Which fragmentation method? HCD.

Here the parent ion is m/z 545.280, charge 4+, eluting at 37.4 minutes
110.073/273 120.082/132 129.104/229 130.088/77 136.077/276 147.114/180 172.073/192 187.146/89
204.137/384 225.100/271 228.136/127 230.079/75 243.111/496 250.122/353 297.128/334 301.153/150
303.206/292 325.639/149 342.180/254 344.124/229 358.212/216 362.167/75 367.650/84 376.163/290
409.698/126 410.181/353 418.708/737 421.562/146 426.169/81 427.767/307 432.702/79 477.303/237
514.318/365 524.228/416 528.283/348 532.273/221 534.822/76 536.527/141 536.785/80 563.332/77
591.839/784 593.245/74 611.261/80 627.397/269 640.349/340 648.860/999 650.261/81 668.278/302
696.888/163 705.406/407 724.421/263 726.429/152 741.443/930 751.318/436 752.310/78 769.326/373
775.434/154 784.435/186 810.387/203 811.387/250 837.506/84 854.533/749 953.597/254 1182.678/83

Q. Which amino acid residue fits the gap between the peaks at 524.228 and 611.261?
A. Difference 87.033, in line with serine (S) (residue mass 87.032).

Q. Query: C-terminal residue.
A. Lysine, K.

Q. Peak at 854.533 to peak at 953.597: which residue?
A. The interval measures 99.064 and matches valine (V), residue mass 99.068.

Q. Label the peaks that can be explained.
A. 147.114 y1, 358.212 y3, 514.318 y4, 627.397 y5, 741.443 y6, 854.533 y7, 427.767 y7^2+, 953.597 y8, 477.303 y8^2+, 534.822 y9^2+, 563.332 y10^2+, 1182.678 y11, 591.839 y11^2+, 648.860 y12^2+, 705.406 y13^2+, 784.435 y15^2+, 225.100 b2, 410.181 b4, 524.228 b5, 611.261 b6, 668.278 b7, 769.326 b8, 129.104 y1-H2O, 130.088 y1-NH3, 724.421 y6-NH3, 837.506 y7-NH3, 640.349 y12-NH3^2+, 696.888 y13-NH3^2+, 775.434 y15-H2O^2+, 593.245 b6-H2O, 297.128 b6-H2O^2+, 650.261 b7-H2O, 325.639 b7-H2O^2+, 751.318 b8-H2O, 752.310 b8-NH3, 376.163 b8-H2O^2+, 432.702 b9-H2O^2+, 172.073 int. NG, 228.136 int. LN, 230.079 int. GGD, 243.111 int. QN, 342.180 int. LNGG, 344.124 int. NGGD, 110.073 H immonium

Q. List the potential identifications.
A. HSGQNSGTLNGGDVINLRPNK - probable

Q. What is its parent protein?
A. Ras-related protein Rab-23 (RAB23, Q9ULC3), residues 201 to 221.

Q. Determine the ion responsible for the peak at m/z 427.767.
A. m/z 427.767: y7^2+, the last 7 residues (INLRPNK), charge 2+.